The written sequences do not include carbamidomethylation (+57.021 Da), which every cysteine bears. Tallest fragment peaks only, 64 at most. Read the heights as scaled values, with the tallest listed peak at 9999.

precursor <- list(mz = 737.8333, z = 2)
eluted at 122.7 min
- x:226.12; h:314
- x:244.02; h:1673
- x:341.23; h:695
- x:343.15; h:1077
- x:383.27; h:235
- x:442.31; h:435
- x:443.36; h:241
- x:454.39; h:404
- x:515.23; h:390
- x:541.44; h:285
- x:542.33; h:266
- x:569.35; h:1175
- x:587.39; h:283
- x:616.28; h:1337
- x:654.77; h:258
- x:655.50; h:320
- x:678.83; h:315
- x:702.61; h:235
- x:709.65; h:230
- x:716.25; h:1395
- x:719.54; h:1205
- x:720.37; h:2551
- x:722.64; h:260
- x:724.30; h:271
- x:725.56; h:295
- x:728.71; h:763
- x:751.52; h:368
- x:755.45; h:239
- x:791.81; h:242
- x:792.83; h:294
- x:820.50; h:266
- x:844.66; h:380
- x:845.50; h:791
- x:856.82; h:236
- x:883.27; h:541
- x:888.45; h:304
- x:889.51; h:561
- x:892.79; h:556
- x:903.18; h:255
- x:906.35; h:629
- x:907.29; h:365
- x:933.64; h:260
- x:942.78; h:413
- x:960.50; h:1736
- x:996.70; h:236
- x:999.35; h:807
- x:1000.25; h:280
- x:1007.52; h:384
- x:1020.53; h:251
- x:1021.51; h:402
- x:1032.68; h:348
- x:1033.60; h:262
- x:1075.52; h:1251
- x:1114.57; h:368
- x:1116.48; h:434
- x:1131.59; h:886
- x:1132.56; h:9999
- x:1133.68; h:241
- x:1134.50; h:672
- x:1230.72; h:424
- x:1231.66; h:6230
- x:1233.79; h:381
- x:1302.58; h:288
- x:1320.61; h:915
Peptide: DQVGDDEFDLWK[+8.0142]
Confidence in the match: 99%
Mods: a heavy SILAC label on K12 | Formula: C59[13C]6H91N13[15N]2O24 | Monoisotopic mass: 1473.6503 Da | Precursor error: +1.2 ppm | Explained intensity: 66% | Cleavages seen: 10 of 11 | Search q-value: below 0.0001 | Order not fixed by the main ion series: D1-Q2
Annotated peaks:
mz,ion
226.12,b2-18
244.02,b2
341.23,y2
343.15,b3
383.27,b4-17
454.39,y3
515.23,b5
569.35,y4
616.28,y10^2+
716.25,y5
845.50,y6
888.45,b8-18
906.35,b8
907.29,b8 M+1
960.50,y7
1021.51,b9
1075.52,y8
1114.57,y9-18
1116.48,b10-18
1132.56,y9
1133.68,y9 M+1
1134.50,b10
1231.66,y10
1302.58,b11-18
1320.61,b11

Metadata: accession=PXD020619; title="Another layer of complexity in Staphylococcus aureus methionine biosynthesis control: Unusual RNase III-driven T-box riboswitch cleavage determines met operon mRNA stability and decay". Material from Staphylococcus aureus subsp. aureus str. Newman was analysed. Proteolytic enzyme: trypsin. Method used for fragmentation: CID. Fragment m/z values are accurate only to about 0.5.